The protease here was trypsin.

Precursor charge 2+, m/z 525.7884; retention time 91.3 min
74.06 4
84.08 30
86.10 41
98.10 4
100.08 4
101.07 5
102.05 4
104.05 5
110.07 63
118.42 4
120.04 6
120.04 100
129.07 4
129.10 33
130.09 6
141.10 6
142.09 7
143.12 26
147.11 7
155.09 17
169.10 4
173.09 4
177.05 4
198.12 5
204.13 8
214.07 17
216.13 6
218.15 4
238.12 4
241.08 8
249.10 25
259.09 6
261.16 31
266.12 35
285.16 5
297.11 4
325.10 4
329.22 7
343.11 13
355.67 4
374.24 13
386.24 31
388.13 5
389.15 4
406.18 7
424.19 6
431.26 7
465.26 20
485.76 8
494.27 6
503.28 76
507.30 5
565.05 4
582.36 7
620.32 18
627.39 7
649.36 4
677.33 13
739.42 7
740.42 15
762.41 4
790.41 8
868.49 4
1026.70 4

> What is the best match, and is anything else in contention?
HQGTPVGLKN [very strong]

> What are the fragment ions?
74.06 (immonium T), 84.08 (immonium K-NH3), 86.10 (immonium L/I), 101.07 (immonium Q), 110.07 (immonium H), 249.10 (b2-NH3), 261.16 (y2), 266.12 (b2), 374.24 (y3), 406.18 (b4-H2O), 424.19 (b4), 431.26 (y4), 620.32 (b6), 627.39 (y6), 677.33 (b7)

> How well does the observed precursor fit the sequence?
We calculate m/z 525.7882, so the error is +0.4 ppm.